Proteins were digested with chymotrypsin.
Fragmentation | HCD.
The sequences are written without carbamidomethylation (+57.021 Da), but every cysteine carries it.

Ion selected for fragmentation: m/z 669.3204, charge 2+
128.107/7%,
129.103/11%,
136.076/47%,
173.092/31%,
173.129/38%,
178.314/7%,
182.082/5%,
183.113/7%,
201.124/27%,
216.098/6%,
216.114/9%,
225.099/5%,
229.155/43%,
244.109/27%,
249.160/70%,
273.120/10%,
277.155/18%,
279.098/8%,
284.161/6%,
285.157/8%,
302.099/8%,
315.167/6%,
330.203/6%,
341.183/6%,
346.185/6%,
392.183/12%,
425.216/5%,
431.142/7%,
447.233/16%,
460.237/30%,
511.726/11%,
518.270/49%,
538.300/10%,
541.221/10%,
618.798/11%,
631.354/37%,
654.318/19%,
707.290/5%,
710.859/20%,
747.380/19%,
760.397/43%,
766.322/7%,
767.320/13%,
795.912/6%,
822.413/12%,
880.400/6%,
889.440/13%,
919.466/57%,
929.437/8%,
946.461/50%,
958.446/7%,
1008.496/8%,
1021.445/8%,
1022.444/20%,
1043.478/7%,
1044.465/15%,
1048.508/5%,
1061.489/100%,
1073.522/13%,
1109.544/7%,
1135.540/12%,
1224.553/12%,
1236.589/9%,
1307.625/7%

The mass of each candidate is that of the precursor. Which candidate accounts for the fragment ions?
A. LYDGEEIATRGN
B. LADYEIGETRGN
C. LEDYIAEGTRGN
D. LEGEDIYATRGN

Option A.

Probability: 0.99
Annotation: 346.19 [y3] | 447.23 [y4] | 518.27 [y5] | 631.35 [y6] | 760.40 [y7] | 889.44 [y8] | 946.46 [y9] | 1061.49 [y10] | 1224.55 [y11] | 277.16 [b2] | 392.18 [b3] | 707.29 [b6] | 929.44 [y9-NH3] | 1043.48 [y10-H2O] | 1044.47 [y10-NH3] | 249.16 [a2] | 173.09 [int(AT)] | 279.10 [int(YD)] | 302.10 [int(DGE)] | 431.14 [int(DGEE)] | 136.08 [imm. Y]